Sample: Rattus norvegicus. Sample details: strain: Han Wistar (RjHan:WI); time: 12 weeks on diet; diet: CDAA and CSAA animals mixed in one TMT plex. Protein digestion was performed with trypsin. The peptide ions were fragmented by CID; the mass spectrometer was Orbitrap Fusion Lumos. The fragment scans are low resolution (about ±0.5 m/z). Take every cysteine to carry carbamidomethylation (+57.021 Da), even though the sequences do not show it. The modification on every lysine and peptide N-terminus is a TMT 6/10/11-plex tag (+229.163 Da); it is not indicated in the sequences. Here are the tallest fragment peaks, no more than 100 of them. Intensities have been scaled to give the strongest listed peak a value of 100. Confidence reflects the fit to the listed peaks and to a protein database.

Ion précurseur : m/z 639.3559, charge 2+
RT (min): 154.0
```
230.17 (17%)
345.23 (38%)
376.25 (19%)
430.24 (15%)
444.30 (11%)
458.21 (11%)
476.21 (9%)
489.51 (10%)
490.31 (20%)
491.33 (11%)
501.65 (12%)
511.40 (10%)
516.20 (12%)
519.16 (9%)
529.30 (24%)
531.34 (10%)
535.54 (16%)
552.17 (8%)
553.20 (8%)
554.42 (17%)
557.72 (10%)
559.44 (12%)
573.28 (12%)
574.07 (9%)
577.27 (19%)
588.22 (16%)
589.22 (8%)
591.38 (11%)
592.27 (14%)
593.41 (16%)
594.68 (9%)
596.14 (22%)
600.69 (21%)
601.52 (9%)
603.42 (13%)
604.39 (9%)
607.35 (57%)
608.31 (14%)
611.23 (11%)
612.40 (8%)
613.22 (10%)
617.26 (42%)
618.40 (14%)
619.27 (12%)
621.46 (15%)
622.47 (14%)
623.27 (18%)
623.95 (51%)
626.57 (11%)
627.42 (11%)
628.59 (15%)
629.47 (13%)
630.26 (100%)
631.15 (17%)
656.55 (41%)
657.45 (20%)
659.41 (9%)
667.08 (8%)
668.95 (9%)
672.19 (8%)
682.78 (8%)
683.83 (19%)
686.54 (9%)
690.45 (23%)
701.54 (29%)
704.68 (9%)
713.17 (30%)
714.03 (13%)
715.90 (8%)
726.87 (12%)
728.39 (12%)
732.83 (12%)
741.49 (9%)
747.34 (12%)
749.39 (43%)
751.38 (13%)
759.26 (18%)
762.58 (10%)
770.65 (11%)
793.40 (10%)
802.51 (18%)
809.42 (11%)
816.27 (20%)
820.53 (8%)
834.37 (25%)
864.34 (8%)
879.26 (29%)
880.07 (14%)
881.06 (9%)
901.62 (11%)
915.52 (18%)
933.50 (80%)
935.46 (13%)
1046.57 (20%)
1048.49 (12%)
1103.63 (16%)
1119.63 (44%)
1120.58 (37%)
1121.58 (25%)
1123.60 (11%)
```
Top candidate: DMTLGSVLGR 0.99
Molecular formula: C51[13C]4H97N14[15N]O17S | Calculated mass: 1276.7012 Da | Matched intensity: 25% | Backbone bonds with an ion: 8 of 9 | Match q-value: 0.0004 | Protein: Peroxisomal acyl-coenzyme A oxidase 1 (Acox1, P07872) | Location: 614-623 | Organism: Rattus norvegicus | Order taken from the database: V7-L8
Fragment annotation: y3 or b1 (345.23); y4 (444.30); b2-H2O (458.21); b2 (476.21); y5 (531.34); b3 (577.27); p-H2O^2 (630.26); b4 (690.45); y7 (701.54); b5 (747.34); y8 (802.51); b6 (834.37); b7-H2O or y9-H2O (915.52); y9 (933.50); b8 (1046.57); b9 (1103.63)